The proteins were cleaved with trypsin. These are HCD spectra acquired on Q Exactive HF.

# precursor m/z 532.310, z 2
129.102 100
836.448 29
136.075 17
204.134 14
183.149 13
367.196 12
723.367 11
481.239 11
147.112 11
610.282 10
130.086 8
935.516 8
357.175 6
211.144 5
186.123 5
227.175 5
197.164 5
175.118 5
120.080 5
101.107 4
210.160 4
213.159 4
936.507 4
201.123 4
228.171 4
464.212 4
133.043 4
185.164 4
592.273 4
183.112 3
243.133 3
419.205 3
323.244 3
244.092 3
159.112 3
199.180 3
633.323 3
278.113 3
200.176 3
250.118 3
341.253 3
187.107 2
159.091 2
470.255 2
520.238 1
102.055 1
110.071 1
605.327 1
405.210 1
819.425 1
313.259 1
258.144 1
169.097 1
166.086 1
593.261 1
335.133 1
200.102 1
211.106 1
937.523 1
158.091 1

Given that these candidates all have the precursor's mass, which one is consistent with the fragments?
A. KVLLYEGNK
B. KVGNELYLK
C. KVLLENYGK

KVLLENYGK, choice C.

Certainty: 0.99
Fragment annotation: 101.107 a1 | 102.055 immonium E | 129.102 y1-H2O | 130.086 y1-NH3 | 136.075 immonium Y | 147.112 y1 | 185.164 int(VL-CO) | 186.123 y2-H2O | 187.107 y2-NH3 | 199.180 int(LL-CO) | 200.176 a2 | 204.134 y2 | 210.160 b2-H2O | 211.144 b2-NH3 | 213.159 int(VL) | 227.175 int(LL) | 228.171 b2 | 243.133 int(LE) | 244.092 int(EN) | 250.118 int(NY-CO) | 278.113 int(NY) | 313.259 a3 | 323.244 b3-H2O | 335.133 int(NYG) | 341.253 b3 | 357.175 int(LEN) | 367.196 y3 | 464.212 y4-NH3 | 481.239 y4 | 520.238 int(LENY) | 592.273 y5-H2O | 593.261 y5-NH3 | 610.282 y5 | 723.367 y6 | 819.425 y7-NH3 | 836.448 y7 | 935.516 y8